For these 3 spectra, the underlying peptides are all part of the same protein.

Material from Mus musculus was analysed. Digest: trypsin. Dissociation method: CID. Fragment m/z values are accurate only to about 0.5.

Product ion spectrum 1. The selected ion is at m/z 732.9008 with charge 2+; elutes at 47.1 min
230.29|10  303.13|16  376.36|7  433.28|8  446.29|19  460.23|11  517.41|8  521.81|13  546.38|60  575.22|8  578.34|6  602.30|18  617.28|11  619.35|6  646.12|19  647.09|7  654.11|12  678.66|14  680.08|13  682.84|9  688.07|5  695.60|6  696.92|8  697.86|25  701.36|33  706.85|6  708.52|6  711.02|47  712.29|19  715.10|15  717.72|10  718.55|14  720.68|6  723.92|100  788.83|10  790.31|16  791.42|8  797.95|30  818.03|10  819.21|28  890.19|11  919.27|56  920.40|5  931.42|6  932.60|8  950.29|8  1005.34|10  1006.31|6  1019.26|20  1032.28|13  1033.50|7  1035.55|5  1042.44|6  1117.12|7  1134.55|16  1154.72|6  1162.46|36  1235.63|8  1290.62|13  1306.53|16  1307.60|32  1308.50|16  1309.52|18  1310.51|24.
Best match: (tmt)-TEGETGDLGK(tmt) (prob. 0.99)
Ion assignments:
303.13 → a1
376.36 → y1
433.28 → y2
460.23 → b2
517.41 → b3
546.38 → y3
646.12 → b4
647.09 → b4 13C
701.36 → y5-NH3
718.55 → y5
723.92 → precursor-H2O^2
819.21 → y6
919.27 → b7
920.40 → b7 13C
931.42 → y7-NH3
1005.34 → y8
1006.31 → y8 13C
1032.28 → b8
1134.55 → y9

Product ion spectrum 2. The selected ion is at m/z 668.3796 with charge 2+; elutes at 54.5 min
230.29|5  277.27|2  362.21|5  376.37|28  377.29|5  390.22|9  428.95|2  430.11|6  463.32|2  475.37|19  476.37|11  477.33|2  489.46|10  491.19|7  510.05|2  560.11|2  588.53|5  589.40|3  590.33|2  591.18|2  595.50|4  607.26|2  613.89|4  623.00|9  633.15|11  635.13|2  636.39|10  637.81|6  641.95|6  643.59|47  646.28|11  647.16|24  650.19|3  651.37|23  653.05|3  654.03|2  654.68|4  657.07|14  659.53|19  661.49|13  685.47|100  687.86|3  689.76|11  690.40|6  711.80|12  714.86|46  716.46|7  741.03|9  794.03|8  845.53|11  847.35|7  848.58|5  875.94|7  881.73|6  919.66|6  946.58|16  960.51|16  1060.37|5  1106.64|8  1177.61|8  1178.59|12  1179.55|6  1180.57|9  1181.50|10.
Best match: (tmt)-C(cam)TC(cam)PVLK(tmt) (prob. 0.99)
Ion assignments:
362.21 → a1
376.37 → y1
377.29 → y1 13C
390.22 → b1
463.32 → a2
489.46 → y2
491.19 → b2
588.53 → y3
633.15 → b3-H2O
651.37 → b3
659.53 → precursor-H2O^2
685.47 → y4
845.53 → y5
847.35 → b5
946.58 → y6
960.51 → b6

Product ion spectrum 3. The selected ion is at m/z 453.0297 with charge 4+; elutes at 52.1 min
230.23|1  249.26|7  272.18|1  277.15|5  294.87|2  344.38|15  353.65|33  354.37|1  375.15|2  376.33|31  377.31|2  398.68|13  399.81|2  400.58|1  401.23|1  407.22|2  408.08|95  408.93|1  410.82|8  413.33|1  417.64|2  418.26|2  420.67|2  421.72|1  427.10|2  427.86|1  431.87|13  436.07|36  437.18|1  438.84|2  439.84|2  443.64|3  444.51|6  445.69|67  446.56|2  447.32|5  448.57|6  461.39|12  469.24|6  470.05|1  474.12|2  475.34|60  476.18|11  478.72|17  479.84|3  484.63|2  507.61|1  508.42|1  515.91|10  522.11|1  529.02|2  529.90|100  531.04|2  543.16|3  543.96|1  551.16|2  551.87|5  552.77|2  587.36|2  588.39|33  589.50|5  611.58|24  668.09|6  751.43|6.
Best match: (tmt)-K(tmt)GNYHYLVK(tmt) (prob. 0.95)
Ion assignments:
353.65 → b5^3
376.33 → y1 or y4^2
408.08 → b6^3
445.69 → b7^3
461.39 → b4^2
475.34 → y2
476.18 → y2 13C
478.72 → b8^3
529.90 → b5^2
588.39 → y3
589.50 → y3 13C
611.58 → b6^2
668.09 → b7^2
751.43 → y4

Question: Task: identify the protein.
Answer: Chromodomain helicase DNA binding protein 3 (Chd3, B1AR17).